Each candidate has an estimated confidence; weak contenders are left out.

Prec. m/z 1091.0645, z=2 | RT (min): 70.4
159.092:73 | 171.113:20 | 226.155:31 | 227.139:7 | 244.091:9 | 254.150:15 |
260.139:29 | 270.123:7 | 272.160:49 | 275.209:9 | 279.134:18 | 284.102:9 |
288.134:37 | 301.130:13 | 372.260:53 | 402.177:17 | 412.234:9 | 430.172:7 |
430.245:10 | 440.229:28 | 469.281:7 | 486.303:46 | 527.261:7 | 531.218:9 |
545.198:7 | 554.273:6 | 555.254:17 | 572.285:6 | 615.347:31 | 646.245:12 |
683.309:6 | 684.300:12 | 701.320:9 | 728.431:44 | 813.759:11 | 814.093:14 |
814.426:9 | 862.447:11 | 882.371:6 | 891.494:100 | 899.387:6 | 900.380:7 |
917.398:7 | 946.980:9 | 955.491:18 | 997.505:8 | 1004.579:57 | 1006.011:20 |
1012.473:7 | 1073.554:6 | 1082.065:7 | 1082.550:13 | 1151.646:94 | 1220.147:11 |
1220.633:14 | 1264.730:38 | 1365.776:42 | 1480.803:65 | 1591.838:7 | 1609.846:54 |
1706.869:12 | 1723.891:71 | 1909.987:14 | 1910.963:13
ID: GITWNEDTLFIYLENPKK
Certainty: 99%
Modified residues: none; Theoretical neutral mass: 2180.1154 Da; Precursor error: -0.4 ppm; Matched intensity: 88%; Backbone bonds with an ion: 15 of 17; Precursor neutral mass: 2180.114 Da; Order not fixed by the main ion series: G1-I2
Interpreted peaks: {"159.092": "imm(W)", "171.113": "b2", "226.155": "int PK", "244.091": "int NE", "254.150": "b3-H2O", "260.139": "int TW-CO", "270.123": "int TW-H2O", "272.160": "b3", "275.209": "y2", "288.134": "int TW", "301.130": "int WN", "372.260": "y3", "402.177": "int TWN", "430.172": "int WNE", "440.229": "b4-H2O", "469.281": "y4-NH3", "486.303": "y4", "531.218": "int TWNE", "545.198": "int WNED", "554.273": "b5-H2O", "555.254": "b5-NH3", "572.285": "b5", "615.347": "y5", "683.309": "b6-H2O", "684.300": "b6-NH3", "701.320": "b6", "728.431": "y6", "862.447": "y14^2+", "891.494": "y7", "899.387": "b8-H2O", "900.380": "b8-NH3", "917.398": "b8", "946.980": "y15-NH3^2+", "955.491": "y15^2+", "997.505": "y16-NH3^2+", "1004.579": "y8", "1006.011": "y16^2+", "1012.473": "b9-H2O", "1082.065": "p-H2O^2+", "1082.550": "p-NH3^2+", "1151.646": "y9", "1264.730": "y10", "1365.776": "y11", "1480.803": "y12", "1591.838": "y13-H2O", "1609.846": "y13", "1706.869": "y14-NH3", "1723.891": "y14"}

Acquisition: The sample derives from Psylliodes chrysocephalus. Conditions of this sample: material: whole body, adult females (pool of 4). Proteins were cut into peptides with trypsin. Spectra from Q Exactive, fragmentation method HCD.